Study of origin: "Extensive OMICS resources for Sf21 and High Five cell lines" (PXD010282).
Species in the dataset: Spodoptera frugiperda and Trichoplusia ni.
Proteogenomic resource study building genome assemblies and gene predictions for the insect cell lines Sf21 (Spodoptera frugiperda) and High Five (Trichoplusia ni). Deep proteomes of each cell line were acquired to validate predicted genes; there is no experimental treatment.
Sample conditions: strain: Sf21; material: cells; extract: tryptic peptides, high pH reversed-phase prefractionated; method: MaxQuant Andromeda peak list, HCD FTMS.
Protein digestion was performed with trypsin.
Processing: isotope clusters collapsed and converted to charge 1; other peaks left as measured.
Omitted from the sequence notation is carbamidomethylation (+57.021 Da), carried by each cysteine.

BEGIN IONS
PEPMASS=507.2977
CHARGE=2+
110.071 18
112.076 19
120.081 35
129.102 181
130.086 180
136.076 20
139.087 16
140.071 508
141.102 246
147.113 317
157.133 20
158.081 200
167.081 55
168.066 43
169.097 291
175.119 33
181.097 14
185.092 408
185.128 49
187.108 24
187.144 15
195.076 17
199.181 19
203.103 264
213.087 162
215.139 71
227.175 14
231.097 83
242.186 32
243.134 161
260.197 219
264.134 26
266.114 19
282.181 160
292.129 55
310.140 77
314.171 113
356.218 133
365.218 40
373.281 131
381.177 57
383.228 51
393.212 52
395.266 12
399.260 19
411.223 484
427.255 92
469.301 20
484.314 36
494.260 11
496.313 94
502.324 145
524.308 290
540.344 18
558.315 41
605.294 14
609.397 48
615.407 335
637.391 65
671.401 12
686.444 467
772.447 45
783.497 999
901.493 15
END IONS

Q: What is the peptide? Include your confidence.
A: ETPALEILK, probability 0.99

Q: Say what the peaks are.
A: 129.102 = y1-H2O, 130.086 = y1-NH3, 141.102 = int. PA-CO, 147.113 = y1, 157.133 = int. AL-CO, 169.097 = int. PA, 185.128 = int. AL, 199.181 = int. IL-CO, 203.103 = a2, 213.087 = b2-H2O, 215.139 = int. LE-CO, 227.175 = int. IL, 231.097 = b2, 242.186 = y2-H2O, 243.134 = int. LE, 260.197 = y2, 282.181 = int. PAL, 310.140 = b3-H2O, 314.171 = int. ALE, 356.218 = int. LEI, 373.281 = y3, 381.177 = b4-H2O, 383.228 = int. TPAL, 411.223 = int. PALE, 427.255 = int. ALEI, 469.301 = int. LEIL, 484.314 = y4-H2O, 494.260 = b5-H2O, 502.324 = y4, 524.308 = int. PALEI, 615.407 = y5, 637.391 = int. PALEIL, 686.444 = y6, 783.497 = y7